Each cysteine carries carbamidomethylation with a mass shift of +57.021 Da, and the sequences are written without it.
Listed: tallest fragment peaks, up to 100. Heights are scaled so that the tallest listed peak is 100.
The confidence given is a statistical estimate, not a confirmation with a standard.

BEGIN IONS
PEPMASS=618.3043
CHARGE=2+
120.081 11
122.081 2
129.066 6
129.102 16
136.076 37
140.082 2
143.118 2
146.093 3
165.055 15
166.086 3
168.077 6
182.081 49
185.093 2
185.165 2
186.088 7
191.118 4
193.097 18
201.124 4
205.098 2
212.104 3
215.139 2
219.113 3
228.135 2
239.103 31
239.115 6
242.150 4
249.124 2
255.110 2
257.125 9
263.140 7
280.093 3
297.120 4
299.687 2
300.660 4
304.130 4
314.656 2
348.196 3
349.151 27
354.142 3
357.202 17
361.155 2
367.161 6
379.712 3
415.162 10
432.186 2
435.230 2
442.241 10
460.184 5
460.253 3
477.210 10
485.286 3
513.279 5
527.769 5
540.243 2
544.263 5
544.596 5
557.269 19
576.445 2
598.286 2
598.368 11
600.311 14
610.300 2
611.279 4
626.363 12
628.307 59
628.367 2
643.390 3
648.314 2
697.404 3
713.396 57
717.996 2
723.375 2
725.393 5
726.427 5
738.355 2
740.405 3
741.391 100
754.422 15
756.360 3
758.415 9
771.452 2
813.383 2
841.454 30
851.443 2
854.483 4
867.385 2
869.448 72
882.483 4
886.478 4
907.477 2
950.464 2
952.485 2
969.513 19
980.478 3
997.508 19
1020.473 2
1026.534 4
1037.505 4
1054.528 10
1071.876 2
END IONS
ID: DGLRDAIQQGY
Conf.: near certain, 99%
Not ruled out: none close
Modified residues: none; Elemental formula: C52H82N16O19; Error: -0.1 ppm; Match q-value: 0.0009; Protein's organism: Caenorhabditis elegans; Measured neutral mass: 1234.594 Da; Stretches of unproven order: D1-L3
Assigned peaks: y1 182.081; y2 239.103; y3 367.161; y8 950.464; b4 442.241; b5 557.269; b6 628.307; b6++ 314.656; b7 741.391; b8 869.448; b8++ 435.230; b9 997.508; b10 1054.528; b10++ 527.769; y3-H2O 349.151; y4-H2O 477.210; b5-NH3 540.243; b6-H2O 610.300; b6-NH3 611.279; b7-H2O 723.375; b8-H2O 851.443; b9-NH3 980.478; b10-NH3 1037.505; a6 600.311; a7 713.396; a8 841.454; a9 969.513; a10 1026.534; int QG 186.088; int IQ 242.150; int QQ 257.125; Imm-Y 136.076

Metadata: The sample comes from Caenorhabditis elegans. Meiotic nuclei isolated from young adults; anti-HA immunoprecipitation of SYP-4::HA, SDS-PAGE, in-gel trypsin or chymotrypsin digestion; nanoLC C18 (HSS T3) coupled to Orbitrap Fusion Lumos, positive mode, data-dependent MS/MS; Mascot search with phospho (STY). Proteins were digested with chymotrypsin.